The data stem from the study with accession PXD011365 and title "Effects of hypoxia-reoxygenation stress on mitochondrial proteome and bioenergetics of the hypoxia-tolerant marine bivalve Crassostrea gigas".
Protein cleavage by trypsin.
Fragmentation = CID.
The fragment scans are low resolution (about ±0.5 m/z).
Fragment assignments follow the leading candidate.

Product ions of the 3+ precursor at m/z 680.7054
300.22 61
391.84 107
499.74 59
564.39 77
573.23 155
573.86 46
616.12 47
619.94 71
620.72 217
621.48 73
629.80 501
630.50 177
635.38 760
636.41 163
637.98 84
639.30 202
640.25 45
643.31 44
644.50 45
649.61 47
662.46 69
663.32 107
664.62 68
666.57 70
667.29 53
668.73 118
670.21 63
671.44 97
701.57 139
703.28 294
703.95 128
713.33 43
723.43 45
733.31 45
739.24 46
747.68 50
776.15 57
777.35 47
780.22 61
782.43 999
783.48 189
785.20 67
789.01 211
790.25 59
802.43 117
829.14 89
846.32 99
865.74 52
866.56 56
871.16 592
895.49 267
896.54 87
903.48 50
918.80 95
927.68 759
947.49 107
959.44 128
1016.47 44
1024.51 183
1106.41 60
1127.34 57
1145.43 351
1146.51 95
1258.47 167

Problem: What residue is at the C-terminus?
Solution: It is lysine (K).

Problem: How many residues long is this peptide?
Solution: It has 17 residues.

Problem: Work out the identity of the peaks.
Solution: y5 635.38; y6 +F 782.43; y6(2+) 391.84; y7 +L 895.49; y8 +E 1024.51; y10(2+) +TL 619.94; y11(2+) +Y 701.57; y14(2+) +PEL 871.16; y15(2+) +L 927.68; b3 +SVL 300.22; b6 +PEL 639.30; b7 +Y 802.43; b8 +T 903.48; b9 +L 1016.47; b10 +E 1145.43; b10(2+) 573.23; b11(2+) +L 629.80; b12(2+) +F 703.28; b16(2+) 947.49; b9-H2O(2+) 499.74; b10-H2O(2+) 564.39; y5+i 636.41; b6+i 640.25; y6+i 783.48; y7+i 896.54; b10+i 1146.51

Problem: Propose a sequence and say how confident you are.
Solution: {"SVLPELYTLELFPDLYK": "very high"}